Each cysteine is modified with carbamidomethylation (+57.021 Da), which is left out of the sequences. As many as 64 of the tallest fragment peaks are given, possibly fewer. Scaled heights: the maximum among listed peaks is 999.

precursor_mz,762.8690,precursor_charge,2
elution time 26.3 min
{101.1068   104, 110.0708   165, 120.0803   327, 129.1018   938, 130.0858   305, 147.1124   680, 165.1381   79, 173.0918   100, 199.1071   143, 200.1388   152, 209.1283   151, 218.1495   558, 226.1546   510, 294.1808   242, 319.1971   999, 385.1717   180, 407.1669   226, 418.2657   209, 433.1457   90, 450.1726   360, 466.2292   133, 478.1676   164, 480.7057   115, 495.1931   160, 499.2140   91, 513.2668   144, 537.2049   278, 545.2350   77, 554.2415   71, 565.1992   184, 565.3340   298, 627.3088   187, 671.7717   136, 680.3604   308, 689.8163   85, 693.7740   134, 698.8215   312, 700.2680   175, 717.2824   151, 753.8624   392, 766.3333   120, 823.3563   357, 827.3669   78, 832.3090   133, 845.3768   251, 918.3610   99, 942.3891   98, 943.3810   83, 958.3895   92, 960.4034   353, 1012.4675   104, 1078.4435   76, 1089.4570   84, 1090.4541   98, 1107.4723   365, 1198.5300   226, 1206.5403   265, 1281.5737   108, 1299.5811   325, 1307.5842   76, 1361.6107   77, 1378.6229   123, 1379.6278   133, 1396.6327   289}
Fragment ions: y1 +K 147.1124, y2 +A 218.1495, y3 +T 319.1971, y4 +V 418.2657, y5 +F 565.3340, y6 +D 680.3604, y8 +NW[Dioxidation] 1012.4675, y10 +GE 1198.5300, y11 +T 1299.5811, y12 +P 1396.6327, y12(2+) 698.8215, b2 +KP 226.1546, b5 +TGE 513.2668, b6 +N 627.3088, b7 +W[Dioxidation] 845.3768, b8 +D 960.4034, b8(2+) 480.7057, b9 +F 1107.4723, b9(2+) 554.2415, b10 +V 1206.5403, b11 +T 1307.5842, b12 +A 1378.6229, b12(2+) 689.8163, y1-H2O 129.1018, y1-NH3 130.0858, y2-H2O 200.1388, y11-H2O 1281.5737, b2-NH3 209.1283, b7-H2O 827.3669, b8-H2O 942.3891, b8-NH3 943.3810, b9-H2O 1089.4570, b9-NH3 1090.4541, b9-H2O(2+) 545.2350, b12-NH3 1361.6107, a1 101.1068, p-H2O(2+) 753.8624, int TA 173.0918, int PT 199.1071, int PTGE 385.1717, int PTGEN 499.2140, int PTGENW[Dioxidation] 717.2824, imm F 120.0803, b12 M+1 1379.6278
Top hit: KPTGENW[Dioxidation]DFVTAK, 90%
Molecular formula: C68H101N17O23; Calculated mass: 1523.7256 Da; Cleavages seen: 11 of 12; Precursor neutral mass: 1523.723 Da

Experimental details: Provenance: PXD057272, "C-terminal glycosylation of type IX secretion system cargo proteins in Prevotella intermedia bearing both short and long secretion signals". Organism of origin: Prevotella intermedia ATCC 25611 = DSM 20706. Sample conditions: strain: ATCC 25611; medium: brain-heart infusion and tryptic soy broth with hemin, vitamin K and cysteine; time: 24 h growth. The digesting enzyme was trypsin. Acquisition instrument: Orbitrap Fusion Lumos.